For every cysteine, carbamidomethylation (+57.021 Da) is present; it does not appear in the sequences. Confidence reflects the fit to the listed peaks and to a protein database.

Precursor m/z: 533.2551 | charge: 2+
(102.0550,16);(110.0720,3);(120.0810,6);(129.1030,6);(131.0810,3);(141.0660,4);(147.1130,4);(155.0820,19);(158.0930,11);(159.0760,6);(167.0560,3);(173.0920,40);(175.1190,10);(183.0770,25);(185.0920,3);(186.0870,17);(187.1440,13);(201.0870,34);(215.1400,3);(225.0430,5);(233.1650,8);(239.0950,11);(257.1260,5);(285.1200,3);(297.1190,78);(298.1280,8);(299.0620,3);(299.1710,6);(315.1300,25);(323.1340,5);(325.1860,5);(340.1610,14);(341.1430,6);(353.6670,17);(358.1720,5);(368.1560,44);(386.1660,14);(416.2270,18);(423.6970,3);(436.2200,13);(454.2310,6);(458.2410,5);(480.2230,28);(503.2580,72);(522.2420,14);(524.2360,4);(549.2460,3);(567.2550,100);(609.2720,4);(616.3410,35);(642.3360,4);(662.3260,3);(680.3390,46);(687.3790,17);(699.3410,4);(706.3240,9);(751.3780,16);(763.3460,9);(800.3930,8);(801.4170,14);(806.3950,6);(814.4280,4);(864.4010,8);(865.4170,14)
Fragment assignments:
y1 +R 175.1190
y4 +GTM[+15.9949] 480.2230
y5 +S 567.2550
y6 +L 680.3390
y7 +A 751.3780
y8 +N 865.4170
b2 +EA 201.0870
b3 +N 315.1300
b4 +A 386.1660
y1-NH3 158.0930
y4-CH4SO 416.2270
y5-CH4SO 503.2580
y5-H2O 549.2460
y6-CH4SO 616.3410
y6-H2O 662.3260
y7-CH4SO 687.3790
y8-CH4SO 801.4170
b2-H2O 183.0770
b3-H2O 297.1190
b4-H2O 368.1560
a1 102.0550
a2 173.0920
a4 358.1720
int(GT-CO) 131.0810
int(GT-H2O) 141.0660
int(GT) 159.0760
int(AN) 186.0870
int(ANA) 257.1260
int(NAL) 299.1710
Leading candidate: EANALSGTM[+15.9949]R (0.99)
Bonds covered: 6 of 9; Source protein: Large ribosomal subunit protein uL6 (rplF, Q2SU42); Location: 59-68; Taxon: Burkholderia thailandensis; Neutral mass: 1064.496 Da; Order not shown by the fragments: E1-A2, G7-M9

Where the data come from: The study covers Homo sapiens and Burkholderia thailandensis. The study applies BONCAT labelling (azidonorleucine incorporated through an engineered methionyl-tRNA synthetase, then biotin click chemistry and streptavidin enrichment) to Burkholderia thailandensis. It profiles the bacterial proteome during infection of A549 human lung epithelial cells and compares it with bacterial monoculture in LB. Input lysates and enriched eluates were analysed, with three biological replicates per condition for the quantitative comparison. The sample: extract: total lysate (input); fraction: gel band 10. The protein sample was treated with trypsin for digestion. Instrument of acquisition: Q Exactive.